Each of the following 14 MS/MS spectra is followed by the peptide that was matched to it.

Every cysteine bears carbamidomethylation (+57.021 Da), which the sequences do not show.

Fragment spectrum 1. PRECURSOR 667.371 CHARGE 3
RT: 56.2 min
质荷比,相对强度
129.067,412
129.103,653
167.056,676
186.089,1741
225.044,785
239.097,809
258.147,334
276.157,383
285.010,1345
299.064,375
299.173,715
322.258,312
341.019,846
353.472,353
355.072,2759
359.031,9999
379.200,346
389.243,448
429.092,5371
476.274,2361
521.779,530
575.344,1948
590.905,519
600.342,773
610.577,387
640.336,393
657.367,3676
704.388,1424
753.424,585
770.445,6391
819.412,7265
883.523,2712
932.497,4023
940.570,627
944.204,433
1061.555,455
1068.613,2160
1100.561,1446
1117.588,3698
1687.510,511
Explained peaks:
* 276.157 = y2
* 389.243 = y3
* 476.274 = y4
* 575.344 = y5
* 704.388 = y6
* 819.412 = y7
* 932.497 = y8
* 1117.588 = y10
* 600.342 = b5
* 657.367 = b6
* 770.445 = b7
* 883.523 = b8
* 940.570 = b9
* 1068.613 = b10
* 129.103 = y1-H2O
* 258.147 = y2-H2O
* 521.779 = y9-H2O 2+
* 1100.561 = y10-NH3
* 640.336 = b6-NH3
* 753.424 = b7-NH3
* 186.089 = internal QG
* 299.173 = internal LQG
Top candidate: KTELQGLIGQLDEVSLEK (secure)
Taxon: Homo sapiens
Measured neutral mass: 1999.091 Da

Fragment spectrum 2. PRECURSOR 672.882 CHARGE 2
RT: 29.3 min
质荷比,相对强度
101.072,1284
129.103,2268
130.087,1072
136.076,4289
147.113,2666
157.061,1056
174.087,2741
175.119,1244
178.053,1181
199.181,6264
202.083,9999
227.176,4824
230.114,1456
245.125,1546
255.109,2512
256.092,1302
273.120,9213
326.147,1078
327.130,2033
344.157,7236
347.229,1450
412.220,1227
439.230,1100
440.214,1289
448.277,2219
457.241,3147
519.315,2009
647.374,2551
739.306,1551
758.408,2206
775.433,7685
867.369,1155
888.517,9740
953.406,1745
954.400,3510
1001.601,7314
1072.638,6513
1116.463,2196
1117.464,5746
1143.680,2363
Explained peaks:
* 147.113 = y1
* 347.229 = y3
* 448.277 = y4
* 519.315 = y5
* 647.374 = y6
* 775.433 = y7
* 888.517 = y8
* 1001.601 = y9
* 1072.638 = y10
* 1143.680 = y11
* 202.083 = b2
* 273.120 = b3
* 344.157 = b4
* 457.241 = b5
* 129.103 = y1-H2O
* 130.087 = y1-NH3
* 758.408 = y7-NH3
* 255.109 = b3-H2O
* 256.092 = b3-NH3
* 326.147 = b4-H2O
* 327.130 = b4-NH3
* 439.230 = b5-H2O
* 440.214 = b5-NH3
* 174.087 = a2
* 245.125 = a3
* 199.181 = internal LI-CO
* 227.176 = internal LI
* 230.114 = internal SAA
* 101.072 = Q immonium
Top candidate: NSAALIQQATTVK (secure)
Taxon: Homo sapiens
Measured neutral mass: 1343.749 Da

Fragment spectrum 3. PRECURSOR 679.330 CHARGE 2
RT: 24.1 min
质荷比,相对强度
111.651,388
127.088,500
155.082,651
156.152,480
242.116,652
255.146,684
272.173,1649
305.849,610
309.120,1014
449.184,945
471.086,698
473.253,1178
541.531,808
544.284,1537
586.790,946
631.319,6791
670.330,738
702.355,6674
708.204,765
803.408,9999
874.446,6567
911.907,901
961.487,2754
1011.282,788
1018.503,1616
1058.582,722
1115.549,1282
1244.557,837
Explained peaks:
* 272.173 = y2
* 473.253 = y4
* 544.284 = y5
* 631.319 = y6
* 702.355 = y7
* 803.408 = y8
* 874.446 = y9
* 961.487 = y10
* 1018.503 = y11
* 1115.549 = y12
* 586.790 = y13 2+
* 255.146 = y2-NH3
* 670.330 = precursor-H2O 2+
* 127.088 = internal GP-CO
* 155.082 = internal GP
* 242.116 = internal PGS
Top candidate: ANGPGSATASASNPR (secure)
Taxon: Homo sapiens
Measured neutral mass: 1356.645 Da

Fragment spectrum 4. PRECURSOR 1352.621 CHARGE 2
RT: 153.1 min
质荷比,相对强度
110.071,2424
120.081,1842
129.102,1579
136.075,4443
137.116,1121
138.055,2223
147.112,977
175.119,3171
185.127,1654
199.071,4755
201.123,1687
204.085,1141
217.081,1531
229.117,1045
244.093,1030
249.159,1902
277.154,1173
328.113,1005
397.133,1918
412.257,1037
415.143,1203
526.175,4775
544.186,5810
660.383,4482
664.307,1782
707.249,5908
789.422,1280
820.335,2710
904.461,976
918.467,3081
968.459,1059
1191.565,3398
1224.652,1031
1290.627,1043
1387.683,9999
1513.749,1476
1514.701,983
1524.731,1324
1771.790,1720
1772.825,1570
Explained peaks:
* 175.119 = y1
* 660.383 = y5
* 789.422 = y6
* 918.467 = y7
* 1191.565 = y10
* 1290.627 = y11
* 1387.683 = y12
* 1524.731 = y13
* 1771.790 = y15
* 328.113 = b3
* 415.143 = b4
* 544.186 = b5
* 707.249 = b6
* 820.335 = b7
* 397.133 = b4-H2O
* 526.175 = b5-H2O
* 199.071 = a2
* 201.123 = internal IS
* 217.081 = internal DT
* 249.159 = internal YI-CO
* 277.154 = internal YI
* 110.071 = H immonium
* 120.081 = F immonium
* 136.075 = Y immonium
Top candidate: [Gln->pyro-Glu]-QDTSEYIISCHPVGTDEEPLQFR (secure)
Taxon: Homo sapiens
Measured neutral mass: 2703.227 Da

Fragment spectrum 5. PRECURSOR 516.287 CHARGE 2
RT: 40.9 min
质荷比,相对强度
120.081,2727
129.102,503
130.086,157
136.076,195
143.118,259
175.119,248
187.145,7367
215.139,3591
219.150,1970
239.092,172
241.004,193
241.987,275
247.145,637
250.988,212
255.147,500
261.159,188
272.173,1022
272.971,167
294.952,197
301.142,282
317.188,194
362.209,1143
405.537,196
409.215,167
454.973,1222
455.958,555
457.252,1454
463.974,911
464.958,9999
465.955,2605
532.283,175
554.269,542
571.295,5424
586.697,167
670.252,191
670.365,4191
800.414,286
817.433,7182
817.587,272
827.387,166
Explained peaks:
* 175.119 = y1
* 272.173 = y2
* 457.252 = y4
* 571.295 = y5
* 670.365 = y6
* 817.433 = y7
* 215.139 = b2
* 362.209 = b3
* 255.147 = y2-NH3
* 554.269 = y5-NH3
* 800.414 = y7-NH3
* 187.145 = a2
* 219.150 = internal FV-CO
* 247.145 = internal FV
* 261.159 = internal LF
* 120.081 = F immonium
Top candidate: TLFVNGQPR (secure)
Taxon: Homo sapiens
Measured neutral mass: 1030.559 Da

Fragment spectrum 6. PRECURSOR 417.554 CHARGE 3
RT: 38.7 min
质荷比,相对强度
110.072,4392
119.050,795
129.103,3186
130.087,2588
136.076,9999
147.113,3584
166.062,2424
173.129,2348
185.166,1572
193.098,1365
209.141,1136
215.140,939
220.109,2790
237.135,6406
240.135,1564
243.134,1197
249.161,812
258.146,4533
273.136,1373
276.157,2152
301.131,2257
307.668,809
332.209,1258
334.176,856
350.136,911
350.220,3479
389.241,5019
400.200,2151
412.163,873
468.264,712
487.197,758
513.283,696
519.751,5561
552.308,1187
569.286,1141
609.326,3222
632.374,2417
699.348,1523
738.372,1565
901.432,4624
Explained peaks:
* 147.113 = y1
* 276.157 = y2
* 389.241 = y3
* 552.308 = y4
* 609.326 = y5
* 738.372 = y6
* 901.432 = y7
* 519.751 = y8 2+
* 569.286 = y9 2+
* 350.220 = b3
* 513.283 = b4
* 699.348 = b6
* 129.103 = y1-H2O
* 130.087 = y1-NH3
* 258.146 = y2-H2O
* 332.209 = b3-H2O
* 185.166 = a2
* 209.141 = internal VH-CO
* 215.140 = internal LE-CO
* 237.135 = internal VH
* 243.134 = internal LE
* 273.136 = internal HY-CO
* 301.131 = internal HY
* 334.176 = internal GYL
* 350.136 = internal YEG
* 400.200 = internal VHY
* 487.197 = internal HYEG
* 110.072 = H immonium
* 136.076 = Y immonium
Top candidate: LVHYEGYLEK (secure)
Taxon: Homo sapiens
Measured neutral mass: 1249.640 Da

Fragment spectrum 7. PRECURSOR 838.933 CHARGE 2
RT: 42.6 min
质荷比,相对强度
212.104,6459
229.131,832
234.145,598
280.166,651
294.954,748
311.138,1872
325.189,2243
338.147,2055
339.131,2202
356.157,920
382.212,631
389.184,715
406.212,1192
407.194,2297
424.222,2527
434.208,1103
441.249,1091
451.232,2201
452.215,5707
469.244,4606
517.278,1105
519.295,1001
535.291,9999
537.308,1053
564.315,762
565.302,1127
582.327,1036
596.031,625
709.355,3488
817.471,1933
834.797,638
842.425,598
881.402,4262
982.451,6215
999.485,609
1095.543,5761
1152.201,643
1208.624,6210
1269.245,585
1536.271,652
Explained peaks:
* 234.145 = y2
* 535.291 = y5
* 709.355 = y7
* 881.402 = y9
* 982.451 = y10
* 1095.543 = y11
* 1208.624 = y12
* 356.157 = b4
* 469.244 = b5
* 582.327 = b6
* 517.278 = y5-H2O
* 338.147 = b4-H2O
* 339.131 = b4-NH3
* 451.232 = b5-H2O
* 452.215 = b5-NH3
* 564.315 = b6-H2O
* 565.302 = b6-NH3
* 441.249 = a5
* 212.104 = internal PN
* 325.189 = internal PNI
* 382.212 = internal GPNI
* 389.184 = internal SPGF
Top candidate: SGPNIILTGDSSPGFSK (secure)
Taxon: Homo sapiens
Measured neutral mass: 1675.851 Da

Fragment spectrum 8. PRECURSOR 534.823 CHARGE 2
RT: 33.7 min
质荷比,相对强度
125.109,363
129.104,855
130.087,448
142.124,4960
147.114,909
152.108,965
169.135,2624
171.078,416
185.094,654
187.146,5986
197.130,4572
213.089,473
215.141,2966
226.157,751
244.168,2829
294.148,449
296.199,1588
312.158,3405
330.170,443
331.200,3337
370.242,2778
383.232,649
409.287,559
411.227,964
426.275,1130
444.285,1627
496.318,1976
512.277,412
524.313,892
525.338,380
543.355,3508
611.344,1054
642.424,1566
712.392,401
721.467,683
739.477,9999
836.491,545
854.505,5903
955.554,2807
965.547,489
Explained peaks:
* 147.114 = y1
* 244.168 = y2
* 331.200 = y3
* 444.285 = y4
* 543.355 = y5
* 642.424 = y6
* 739.477 = y7
* 370.242 = y7 2+
* 854.505 = y8
* 955.554 = y9
* 215.141 = b2
* 330.170 = b3
* 129.104 = y1-H2O
* 130.087 = y1-NH3
* 226.157 = y2-H2O
* 426.275 = y4-H2O
* 721.467 = y7-H2O
* 836.491 = y8-H2O
* 197.130 = b2-H2O
* 312.158 = b3-H2O
* 187.146 = a2
* 185.094 = internal SP
* 213.089 = internal DP
* 296.199 = internal PVV
* 409.287 = internal PVVL
* 411.227 = internal DPVV
* 496.318 = internal PVVLS
Top candidate: ITDPVVLSPK (secure)
Taxon: Homo sapiens
Measured neutral mass: 1067.631 Da

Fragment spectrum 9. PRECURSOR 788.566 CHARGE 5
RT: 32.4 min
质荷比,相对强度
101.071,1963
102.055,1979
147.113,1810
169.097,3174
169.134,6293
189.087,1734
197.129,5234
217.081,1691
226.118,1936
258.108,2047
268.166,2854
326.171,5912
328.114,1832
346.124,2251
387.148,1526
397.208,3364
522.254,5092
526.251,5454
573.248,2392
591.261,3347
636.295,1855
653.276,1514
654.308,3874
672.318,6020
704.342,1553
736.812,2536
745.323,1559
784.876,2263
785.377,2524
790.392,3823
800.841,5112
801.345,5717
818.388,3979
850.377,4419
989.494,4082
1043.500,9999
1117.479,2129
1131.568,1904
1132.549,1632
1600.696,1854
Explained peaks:
* 147.113 = y1
* 591.261 = y5
* 704.342 = y6
* 818.388 = y7
* 1043.500 = y9
* 522.254 = y9 2+
* 784.876 = y14 2+
* 189.087 = b2
* 573.248 = b6
* 672.318 = b7
* 258.108 = b3-H2O
* 387.148 = b4-H2O
* 654.308 = b7-H2O
* 268.166 = internal PAV
* 326.171 = internal PVE
* 397.208 = internal EPAV
* 526.251 = internal PVEAE
* 653.276 = internal PPEEAE
* 101.071 = Q immonium
* 102.055 = E immonium
* 785.377 = y14 2+ isotope
Top candidate: STSEPAVPPEEAEPHTEPEEQVPVEAEPQNIEDEAK (probable)
Taxon: Homo sapiens
Measured neutral mass: 3937.794 Da

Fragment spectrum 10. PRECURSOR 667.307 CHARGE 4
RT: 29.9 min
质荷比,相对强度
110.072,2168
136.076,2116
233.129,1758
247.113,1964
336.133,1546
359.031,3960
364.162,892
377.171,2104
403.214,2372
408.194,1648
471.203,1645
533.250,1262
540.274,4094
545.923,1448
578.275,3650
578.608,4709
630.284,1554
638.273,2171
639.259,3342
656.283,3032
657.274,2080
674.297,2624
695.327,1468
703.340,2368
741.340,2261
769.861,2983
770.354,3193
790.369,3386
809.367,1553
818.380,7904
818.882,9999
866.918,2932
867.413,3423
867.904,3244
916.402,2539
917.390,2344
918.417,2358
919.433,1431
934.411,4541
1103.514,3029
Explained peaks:
* 247.113 = y2
* 403.214 = y3
* 540.274 = y4
* 703.340 = y5
* 790.369 = y6
* 1103.514 = y9
* 741.340 = y13 2+
* 769.861 = y14 2+
* 818.380 = y15 2+
* 545.923 = y15 3+
* 866.918 = y16 2+
* 578.275 = y16 3+
* 674.297 = b6
* 934.411 = b8
* 809.367 = y15-H2O 2+
* 336.133 = b3-NH3
* 656.283 = b6-H2O
* 657.274 = b6-NH3
* 377.171 = b7-H2O 2+
* 916.402 = b8-H2O
* 917.390 = b8-NH3
* 533.250 = internal PGPSGH
* 110.072 = H immonium
* 136.076 = Y immonium
* 578.608 = y16 3+ isotope
* 818.882 = y15 2+ isotope
* 867.413 = y16 2+ isotope
Top candidate: QSHYGTPYPPGPSGHGQQSYHRPM (secure)
Taxon: Homo sapiens
Measured neutral mass: 2665.199 Da

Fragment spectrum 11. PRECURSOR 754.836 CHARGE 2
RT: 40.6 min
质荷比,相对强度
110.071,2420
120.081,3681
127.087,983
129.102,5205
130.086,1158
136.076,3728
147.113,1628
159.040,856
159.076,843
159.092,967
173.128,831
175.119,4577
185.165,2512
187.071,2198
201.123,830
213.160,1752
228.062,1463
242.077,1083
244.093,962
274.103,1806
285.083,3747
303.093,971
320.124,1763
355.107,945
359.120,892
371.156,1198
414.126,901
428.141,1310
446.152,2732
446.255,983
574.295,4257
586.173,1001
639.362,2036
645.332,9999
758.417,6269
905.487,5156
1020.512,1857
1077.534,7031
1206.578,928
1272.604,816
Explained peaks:
* 175.119 = y1
* 574.295 = y6
* 645.332 = y7
* 758.417 = y8
* 905.487 = y9
* 1020.512 = y10
* 1077.534 = y11
* 1206.578 = y12
* 159.040 = b1
* 303.093 = b3
* 228.062 = b2-H2O
* 285.083 = b3-H2O
* 414.126 = b4-H2O
* 586.173 = b6-H2O
* 159.076 = internal GE-CO
* 187.071 = internal GE
* 244.093 = internal GEG
* 274.103 = internal SGE
* 320.124 = internal GDF
* 359.120 = internal GEGD
* 120.081 = F immonium
Top candidate: [Carbamyl]-DSGEGDFLAEGGGVR (secure)
Taxon: Homo sapiens
Measured neutral mass: 1507.657 Da

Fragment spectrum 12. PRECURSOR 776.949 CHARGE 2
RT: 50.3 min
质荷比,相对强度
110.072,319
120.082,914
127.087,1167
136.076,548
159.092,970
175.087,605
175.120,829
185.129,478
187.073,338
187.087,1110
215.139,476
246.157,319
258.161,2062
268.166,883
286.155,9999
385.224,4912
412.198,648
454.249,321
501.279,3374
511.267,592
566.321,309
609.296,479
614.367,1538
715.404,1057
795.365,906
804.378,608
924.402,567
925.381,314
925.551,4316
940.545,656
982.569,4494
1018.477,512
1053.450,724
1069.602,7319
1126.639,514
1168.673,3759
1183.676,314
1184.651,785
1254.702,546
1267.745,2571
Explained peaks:
* 175.120 = y1
* 501.279 = y4
* 614.367 = y5
* 715.404 = y6
* 925.551 = y8
* 982.569 = y9
* 1069.602 = y10
* 1168.673 = y11
* 1267.745 = y12
* 286.155 = b2
* 385.224 = b3
* 258.161 = a2
* 215.139 = internal LT
* 268.166 = internal GPL
* 159.092 = W immonium
Top candidate: VWVVSGPLTLPQTR (secure)
Taxon: Homo sapiens
Measured neutral mass: 1551.883 Da

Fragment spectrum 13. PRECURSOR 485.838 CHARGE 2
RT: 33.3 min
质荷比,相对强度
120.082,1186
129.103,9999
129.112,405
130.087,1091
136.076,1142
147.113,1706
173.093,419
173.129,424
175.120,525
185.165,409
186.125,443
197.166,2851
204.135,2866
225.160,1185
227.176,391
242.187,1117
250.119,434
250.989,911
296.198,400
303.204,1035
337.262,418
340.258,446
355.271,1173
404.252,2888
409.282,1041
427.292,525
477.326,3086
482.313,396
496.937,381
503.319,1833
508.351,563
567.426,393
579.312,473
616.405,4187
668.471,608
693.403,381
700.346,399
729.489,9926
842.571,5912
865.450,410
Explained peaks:
* 147.113 = y1
* 204.135 = y2
* 303.204 = y3
* 404.252 = y4
* 503.319 = y5
* 616.405 = y6
* 729.489 = y7
* 842.571 = y8
* 242.187 = b2
* 355.271 = b3
* 567.426 = b5
* 668.471 = b6
* 129.103 = y1-H2O
* 130.087 = y1-NH3
* 186.125 = y2-H2O
* 225.160 = b2-NH3
* 337.262 = b3-H2O
* 477.326 = precursor-NH3 2+
* 227.176 = internal LL
* 340.258 = internal LLL
* 427.292 = internal LLVT
Top candidate: KLLLVTVGK (secure)
Taxon: Homo sapiens
Measured neutral mass: 969.661 Da

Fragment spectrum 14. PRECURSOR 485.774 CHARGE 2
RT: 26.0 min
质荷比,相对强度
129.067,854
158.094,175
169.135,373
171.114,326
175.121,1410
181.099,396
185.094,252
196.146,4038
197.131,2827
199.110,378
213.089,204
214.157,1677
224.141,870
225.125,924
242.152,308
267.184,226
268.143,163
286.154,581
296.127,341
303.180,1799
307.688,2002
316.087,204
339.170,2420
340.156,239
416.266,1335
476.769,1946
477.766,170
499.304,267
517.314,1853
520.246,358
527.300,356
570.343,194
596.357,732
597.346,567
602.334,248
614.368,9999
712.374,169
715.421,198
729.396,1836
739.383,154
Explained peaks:
* 175.121 = y1
* 303.180 = y2
* 416.266 = y3
* 517.314 = y4
* 614.368 = y5
* 307.688 = y5 2+
* 729.396 = y6
* 242.152 = b2
* 158.094 = y1-NH3
* 286.154 = y2-NH3
* 499.304 = y4-H2O
* 596.357 = y5-H2O
* 597.346 = y5-NH3
* 712.374 = y6-NH3
* 224.141 = b2-H2O
* 225.125 = b2-NH3
* 339.170 = b3-H2O
* 340.156 = b3-NH3
* 214.157 = a2
* 476.769 = precursor-H2O 2+
* 171.114 = internal PT-CO
* 181.099 = internal PT-H2O
* 185.094 = internal DP-CO
* 199.110 = internal PT
* 213.089 = internal DP
Top candidate: QIDPTIQR (secure)
Measured neutral mass: 969.533 Da

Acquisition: The biological material was derived from Homo sapiens. Fragmentation method: HCD.